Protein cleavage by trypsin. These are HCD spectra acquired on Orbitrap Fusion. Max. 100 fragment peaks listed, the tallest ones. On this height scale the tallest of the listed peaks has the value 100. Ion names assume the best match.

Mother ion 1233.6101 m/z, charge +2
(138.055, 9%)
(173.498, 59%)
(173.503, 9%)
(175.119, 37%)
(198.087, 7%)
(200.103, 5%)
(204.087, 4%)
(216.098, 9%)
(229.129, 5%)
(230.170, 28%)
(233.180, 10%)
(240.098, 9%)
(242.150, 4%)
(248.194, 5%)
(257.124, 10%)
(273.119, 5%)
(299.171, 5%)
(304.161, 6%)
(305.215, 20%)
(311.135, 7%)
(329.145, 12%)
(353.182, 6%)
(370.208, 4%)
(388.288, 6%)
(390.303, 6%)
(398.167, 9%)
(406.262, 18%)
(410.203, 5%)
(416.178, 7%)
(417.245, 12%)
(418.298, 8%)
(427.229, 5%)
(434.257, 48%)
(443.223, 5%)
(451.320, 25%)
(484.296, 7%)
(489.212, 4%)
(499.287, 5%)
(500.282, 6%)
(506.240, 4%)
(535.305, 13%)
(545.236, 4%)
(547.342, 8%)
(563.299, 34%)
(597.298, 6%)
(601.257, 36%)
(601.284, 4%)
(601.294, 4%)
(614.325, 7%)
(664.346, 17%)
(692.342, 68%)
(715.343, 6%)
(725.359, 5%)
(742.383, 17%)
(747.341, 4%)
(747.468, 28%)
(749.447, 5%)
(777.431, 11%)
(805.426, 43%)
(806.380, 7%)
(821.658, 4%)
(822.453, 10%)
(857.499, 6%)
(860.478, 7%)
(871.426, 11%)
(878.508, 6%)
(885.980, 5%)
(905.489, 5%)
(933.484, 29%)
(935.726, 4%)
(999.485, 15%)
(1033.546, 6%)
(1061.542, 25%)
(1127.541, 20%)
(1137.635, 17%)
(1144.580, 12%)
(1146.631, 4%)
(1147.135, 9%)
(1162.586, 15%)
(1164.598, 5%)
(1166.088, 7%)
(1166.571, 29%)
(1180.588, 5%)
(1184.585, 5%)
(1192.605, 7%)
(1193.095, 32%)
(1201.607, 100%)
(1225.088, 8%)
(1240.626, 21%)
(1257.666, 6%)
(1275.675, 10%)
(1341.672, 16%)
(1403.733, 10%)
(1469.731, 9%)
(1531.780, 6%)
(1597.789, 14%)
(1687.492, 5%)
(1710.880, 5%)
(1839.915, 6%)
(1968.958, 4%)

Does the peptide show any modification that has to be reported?
Yes; a TMTpro tag on the N-terminus and oxidation on M14.

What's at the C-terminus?
R = arginine.

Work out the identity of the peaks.
* 175.119 = y1
* 304.161 = y2
* 305.215 = intact tag
* 370.208 = int LQQ
* 406.262 = a1
* 417.245 = y3
* 434.257 = b1
* 500.282 = y4-CH4SO
* 535.305 = a2
* 563.299 = b2
* 614.325 = y5-CH4SO
* 664.346 = a3
* 692.342 = b3
* 742.383 = y6-CH4SO
* 777.431 = a4
* 805.426 = b4
* 806.380 = y6
* 871.426 = y7-CH4SO
* 905.489 = a5
* 933.484 = b5
* 999.485 = y8-CH4SO
* 1033.546 = a6
* 1061.542 = b6
* 1127.541 = y9-CH4SO
* 1144.580 = b7-H2O
* 1162.586 = b7
* 1201.607 = precursor-CH4SO^2
* 1225.088 = precursor-NH3^2
* 1240.626 = y10-CH4SO
* 1257.666 = b8-H2O
* 1275.675 = b8
* 1341.672 = y11-CH4SO
* 1403.733 = b9
* 1469.731 = y12-CH4SO
* 1531.780 = b10
* 1597.789 = y13-CH4SO
* 1710.880 = y14-CH4SO
* 1839.915 = y15-CH4SO
* 1968.958 = y16-CH4SO

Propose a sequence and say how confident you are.
(+304.21)-EEELQQTLQQEQNM(+15.99)LER (confidence 99%)

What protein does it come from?
Plectin (Plec, P30427), residues 2202 to 2218.